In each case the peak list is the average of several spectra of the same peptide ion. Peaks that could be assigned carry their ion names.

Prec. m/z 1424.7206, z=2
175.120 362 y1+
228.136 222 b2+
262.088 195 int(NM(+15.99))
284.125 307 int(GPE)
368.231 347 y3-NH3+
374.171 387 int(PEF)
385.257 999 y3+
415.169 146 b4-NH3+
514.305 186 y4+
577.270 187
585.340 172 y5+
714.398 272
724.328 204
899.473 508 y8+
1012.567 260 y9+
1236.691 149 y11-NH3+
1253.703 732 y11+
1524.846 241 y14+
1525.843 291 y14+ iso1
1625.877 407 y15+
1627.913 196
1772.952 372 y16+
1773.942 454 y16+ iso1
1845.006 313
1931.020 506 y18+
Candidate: LNM(+15.99)GPEFLSAFTVGDQLLWGAAEPLR
P(correct): 0.90
Also possible: none found
Formula: C130H198N32O38S | Cleavages seen: 12 of 25 | Protein match: Aspartate-semialdehyde dehydrogenase (asd, P0A9Q9)

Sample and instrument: Species sampled: Escherichia coli. Frag. method: HCD.